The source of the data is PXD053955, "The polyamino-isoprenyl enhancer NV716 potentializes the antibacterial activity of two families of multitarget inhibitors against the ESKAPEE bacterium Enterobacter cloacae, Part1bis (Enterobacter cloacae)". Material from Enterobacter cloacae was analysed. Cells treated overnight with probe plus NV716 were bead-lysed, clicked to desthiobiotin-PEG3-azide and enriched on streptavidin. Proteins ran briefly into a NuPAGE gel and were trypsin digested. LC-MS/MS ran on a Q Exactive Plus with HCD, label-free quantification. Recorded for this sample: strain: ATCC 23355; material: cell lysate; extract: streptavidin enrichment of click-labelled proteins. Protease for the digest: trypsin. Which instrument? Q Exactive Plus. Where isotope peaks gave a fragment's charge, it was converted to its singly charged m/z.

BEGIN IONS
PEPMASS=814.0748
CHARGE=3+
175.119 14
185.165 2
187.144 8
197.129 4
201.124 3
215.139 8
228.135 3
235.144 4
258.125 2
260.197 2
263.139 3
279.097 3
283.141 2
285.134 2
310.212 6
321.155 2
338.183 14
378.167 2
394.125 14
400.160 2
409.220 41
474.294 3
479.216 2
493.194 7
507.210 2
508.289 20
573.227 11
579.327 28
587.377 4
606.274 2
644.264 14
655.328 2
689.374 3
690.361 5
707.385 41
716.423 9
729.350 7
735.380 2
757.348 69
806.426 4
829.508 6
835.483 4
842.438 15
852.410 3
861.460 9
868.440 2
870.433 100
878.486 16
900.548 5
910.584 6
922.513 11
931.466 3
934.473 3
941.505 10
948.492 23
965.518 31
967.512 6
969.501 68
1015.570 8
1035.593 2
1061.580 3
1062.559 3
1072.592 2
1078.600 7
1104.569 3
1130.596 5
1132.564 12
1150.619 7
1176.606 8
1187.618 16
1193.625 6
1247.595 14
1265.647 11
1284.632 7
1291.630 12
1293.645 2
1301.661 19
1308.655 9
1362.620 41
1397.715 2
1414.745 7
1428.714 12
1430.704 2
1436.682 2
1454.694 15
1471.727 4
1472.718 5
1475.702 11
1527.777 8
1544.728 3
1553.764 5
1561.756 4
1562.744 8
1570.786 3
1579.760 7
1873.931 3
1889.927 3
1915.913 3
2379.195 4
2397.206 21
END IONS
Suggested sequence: DRGEDALIVYDDLSK[Carbamyl]QAVAYR
Confidence in the match: very likely, 90%
Modifications: carbamylation on K15 | Chemical formula: C105H166N30O37 | Theoretical neutral mass: 2439.2030 Da | Matched intensity: 73% | Order taken from the database: D1-D5
Fragment ions: 175.12 y1; 201.12 internal LS; 235.14 internal VY-28; 263.14 internal VY; 279.10 internal YD; 321.16 y2-17; 338.18 y2; 378.17 internal VYD; 394.13 internal YDD; 409.22 y3; 493.19 internal VYDD; 507.21 internal YDDL; 508.29 y4; 573.23 b5; 579.33 y5; 644.26 b6; 690.36 y6-17; 707.39 y6; 729.35 b13-18^2; 757.35 b7; 842.44 y14^2; 861.46 y7-17; 870.43 b8; 878.49 y7; 941.51 a9; 948.49 y8-17; 965.52 y8; 969.50 b9; 1061.58 y9-17; 1078.60 y9; 1104.57 a10; 1132.56 b10; 1176.61 y10-17; 1193.63 y10; 1247.60 b11; 1291.63 y11-17; 1308.66 y11; 1362.62 b12; 1454.69 y12-17; 1471.73 y12; 1472.72 y12 iso1; 1475.70 b13; 1544.73 b14-18; 1553.76 y13-17; 1562.74 b14; 1570.79 y13; 1915.91 b17-17